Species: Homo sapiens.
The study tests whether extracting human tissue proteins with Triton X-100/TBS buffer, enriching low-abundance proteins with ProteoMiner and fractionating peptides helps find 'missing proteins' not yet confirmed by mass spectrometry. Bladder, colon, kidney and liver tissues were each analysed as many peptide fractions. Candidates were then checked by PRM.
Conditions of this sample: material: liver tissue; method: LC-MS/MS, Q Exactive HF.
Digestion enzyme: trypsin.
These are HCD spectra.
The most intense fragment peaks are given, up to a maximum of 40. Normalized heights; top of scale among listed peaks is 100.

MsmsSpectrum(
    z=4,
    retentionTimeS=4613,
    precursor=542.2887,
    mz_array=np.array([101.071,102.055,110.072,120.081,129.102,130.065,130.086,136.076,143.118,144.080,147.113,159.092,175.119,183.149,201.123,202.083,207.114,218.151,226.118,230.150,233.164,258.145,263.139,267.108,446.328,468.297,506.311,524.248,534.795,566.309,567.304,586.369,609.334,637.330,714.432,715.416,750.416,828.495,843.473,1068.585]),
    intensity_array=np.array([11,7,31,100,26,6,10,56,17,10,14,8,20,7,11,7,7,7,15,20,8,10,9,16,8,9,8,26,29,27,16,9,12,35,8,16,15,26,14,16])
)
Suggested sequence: HEVTGLLFSNPQEFVHLAK
Match probability: 99%
Elemental formula: C100H152N26O28
Precursor mass error: -0.6 ppm
Source protein: Glycosyltransferase 1 domain-containing protein 1 (GLT1D1, Q96MS3)
Protein positions: 282-300
Measured neutral mass: 2165.126 Da
Interpreted peaks: 120.08 is F immonium, 637.33 is b6, 110.07 is H immonium, 534.80 is y9^2, 524.25 is b5, 129.10 is y1-18, 267.11 is b2, 1068.59 is y9, 567.30 is y15^3, 226.12 is internal PQ, 750.42 is b7, 147.11 is y1, 843.47 is y7, 609.33 is a6, 101.07 is Q immonium, 201.12 is y2-17, 130.09 is y1-17, 258.15 is internal VTG, 468.30 is y4, 714.43 is y6, 102.06 is E immonium, 202.08 is internal SN, 218.15 is y2